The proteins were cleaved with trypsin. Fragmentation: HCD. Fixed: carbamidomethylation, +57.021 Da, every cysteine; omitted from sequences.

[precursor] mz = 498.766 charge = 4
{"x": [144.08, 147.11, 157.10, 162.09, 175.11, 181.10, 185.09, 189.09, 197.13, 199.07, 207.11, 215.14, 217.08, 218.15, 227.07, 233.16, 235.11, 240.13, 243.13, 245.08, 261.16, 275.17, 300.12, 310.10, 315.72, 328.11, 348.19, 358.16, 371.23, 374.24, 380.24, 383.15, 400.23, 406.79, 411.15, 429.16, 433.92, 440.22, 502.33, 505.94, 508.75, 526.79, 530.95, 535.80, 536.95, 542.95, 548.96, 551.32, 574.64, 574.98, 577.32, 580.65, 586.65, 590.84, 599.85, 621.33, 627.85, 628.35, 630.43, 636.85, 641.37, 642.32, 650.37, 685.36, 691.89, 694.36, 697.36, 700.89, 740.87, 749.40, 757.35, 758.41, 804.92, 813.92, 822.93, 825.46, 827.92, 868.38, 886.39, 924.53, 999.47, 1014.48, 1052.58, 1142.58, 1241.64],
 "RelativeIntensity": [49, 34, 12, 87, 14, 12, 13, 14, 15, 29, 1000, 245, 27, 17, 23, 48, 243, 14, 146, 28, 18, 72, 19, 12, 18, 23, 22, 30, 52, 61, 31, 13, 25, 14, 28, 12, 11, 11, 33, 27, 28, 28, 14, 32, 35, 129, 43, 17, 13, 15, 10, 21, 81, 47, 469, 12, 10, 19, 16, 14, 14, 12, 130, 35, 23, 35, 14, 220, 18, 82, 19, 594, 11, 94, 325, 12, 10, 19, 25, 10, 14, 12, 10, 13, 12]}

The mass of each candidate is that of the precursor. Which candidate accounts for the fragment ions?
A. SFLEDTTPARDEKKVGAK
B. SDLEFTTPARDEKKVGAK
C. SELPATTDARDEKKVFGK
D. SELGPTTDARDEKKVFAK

The answer is A, SFLEDTTPARDEKKVGAK.

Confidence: very strong
Fragment annotation:
  147.11 y1
  218.15 y2
  275.17 y3
  374.24 y4
  502.33 y5
  630.43 y6
  315.72 y6^2+
  380.24 y7^2+
  551.32 y10^2+
  599.85 y11^2+
  400.23 y11^3+
  650.37 y12^2+
  433.92 y12^3+
  700.89 y13^2+
  758.41 y14^2+
  505.94 y14^3+
  822.93 y15^2+
  548.96 y15^3+
  586.65 y16^3+
  235.11 b2
  348.19 b3
  371.23 y7-H2O^2+
  590.84 y11-H2O^2+
  641.37 y12-H2O^2+
  691.89 y13-H2O^2+
  749.40 y14-H2O^2+
  813.92 y15-H2O^2+
  207.11 a2
  157.10 internal VG
  189.09 internal DT-CO
  199.07 internal DT-H2O
  215.14 internal LE-CO
  217.08 internal DT
  227.07 internal ED-H2O
  233.16 internal FL-CO
  243.13 internal LE
  245.08 internal ED
  261.16 internal FL
  358.16 internal LED
  440.22 internal PARD
  697.36 internal PARDEK